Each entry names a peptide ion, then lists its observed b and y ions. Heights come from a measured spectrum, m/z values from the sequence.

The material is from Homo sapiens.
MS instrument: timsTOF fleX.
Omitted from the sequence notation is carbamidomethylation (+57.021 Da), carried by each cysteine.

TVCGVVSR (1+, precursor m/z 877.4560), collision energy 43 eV
[
262.151; 100 "y2"
361.219; 97 "y3"
517.244; 68 "b5"
517.309; 89 "y5"
616.312; 72 "b6"
703.344; 39 "b7"
]

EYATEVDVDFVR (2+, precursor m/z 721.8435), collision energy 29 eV
[
274.187; 44 "y2"
293.113; 100 "b2"
364.150; 50 "b3"
421.256; 40 "y3"
465.198; 42 "b4"
536.283; 36 "y4"
594.241; 43 "b5"
635.351; 45 "y5"
693.309; 50 "b6"
750.378; 79 "y6"
808.336; 30 "b7"
849.446; 65 "y7"
978.489; 55 "y8"
1079.537; 42 "y9"
1150.574; 23 "y10"
1169.500; 23 "b10"
]

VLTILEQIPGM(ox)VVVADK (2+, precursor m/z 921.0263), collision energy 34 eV
[
333.177; 57 "y3"
432.245; 52 "y4"
531.314; 100 "y5"
630.382; 21 "y6"
669.418; 27 "b6"
797.477; 64 "b7"
834.439; 77 "y8"
910.561; 55 "b8"
931.492; 78 "y9"
1044.576; 12 "y10"
1172.634; 21 "y11"
1211.670; 18 "b11"
1301.677; 26 "y12"
1414.761; 65 "y13"
]

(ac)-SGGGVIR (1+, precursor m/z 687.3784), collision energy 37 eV
[
244.093; 68 "b3"
301.114; 86 "b4"
400.183; 100 "b5"
513.267; 66 "b6"
558.336; 60 "y6"
]

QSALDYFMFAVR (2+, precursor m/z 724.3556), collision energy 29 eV
[
492.293; 26 "y4"
515.246; 52 "b5"
623.333; 48 "y5"
770.402; 100 "y6"
933.465; 62 "y7"
1048.492; 28 "y8"
]

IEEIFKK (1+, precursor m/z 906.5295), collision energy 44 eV
[
275.208; 72 "y2"
372.177; 60 "b3"
422.276; 89 "y3"
485.261; 69 "b4"
535.360; 70 "y4"
632.329; 90 "b5"
664.403; 92 "y5"
760.424; 100 "b6"
793.445; 35 "y6"
]

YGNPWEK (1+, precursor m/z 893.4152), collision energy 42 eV
[
432.188; 6 "b4"
462.235; 9 "y3"
559.287; 100 "y4"
618.267; 32 "b5"
673.330; 50 "y5"
730.352; 27 "y6"
747.310; 39 "b6"
]

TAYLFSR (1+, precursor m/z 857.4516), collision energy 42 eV
[
336.155; 91 "b3"
409.219; 100 "y3"
522.303; 100 "y4"
596.308; 32 "b5"
683.340; 55 "b6"
]